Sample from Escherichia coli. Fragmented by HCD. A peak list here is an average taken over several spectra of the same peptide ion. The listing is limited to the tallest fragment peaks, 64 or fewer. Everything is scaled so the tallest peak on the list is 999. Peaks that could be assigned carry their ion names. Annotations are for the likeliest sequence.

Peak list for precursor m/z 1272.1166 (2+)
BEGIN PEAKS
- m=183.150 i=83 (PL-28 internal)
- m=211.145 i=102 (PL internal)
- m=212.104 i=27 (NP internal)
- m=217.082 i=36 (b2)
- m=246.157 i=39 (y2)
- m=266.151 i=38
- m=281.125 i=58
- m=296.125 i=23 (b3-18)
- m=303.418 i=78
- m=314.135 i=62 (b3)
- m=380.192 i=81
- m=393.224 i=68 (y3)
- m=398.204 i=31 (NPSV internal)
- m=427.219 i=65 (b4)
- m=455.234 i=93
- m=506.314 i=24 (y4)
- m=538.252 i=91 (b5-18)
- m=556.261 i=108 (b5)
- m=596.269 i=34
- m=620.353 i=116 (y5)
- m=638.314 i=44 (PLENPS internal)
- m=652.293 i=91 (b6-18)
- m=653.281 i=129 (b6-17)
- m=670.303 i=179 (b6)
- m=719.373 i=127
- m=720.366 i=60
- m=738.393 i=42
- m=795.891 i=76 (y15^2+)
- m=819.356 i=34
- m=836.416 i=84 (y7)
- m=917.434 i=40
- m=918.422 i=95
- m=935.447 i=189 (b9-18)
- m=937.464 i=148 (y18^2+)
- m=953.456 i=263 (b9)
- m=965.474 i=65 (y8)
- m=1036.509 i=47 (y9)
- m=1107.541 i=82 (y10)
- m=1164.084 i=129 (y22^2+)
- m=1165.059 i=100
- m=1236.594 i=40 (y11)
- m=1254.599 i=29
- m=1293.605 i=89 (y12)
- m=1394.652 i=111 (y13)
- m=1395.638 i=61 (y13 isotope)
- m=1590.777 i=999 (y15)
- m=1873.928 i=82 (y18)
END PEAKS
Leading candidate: SEPLENPSVPVTGEAAETDNIFAR
How sure: 0.99
Mods: none; Monoisotopic mass: 2542.2187 Da; Order taken from the database: S1-E2, P7-V9, P10-V11, T18-D19, A23-R24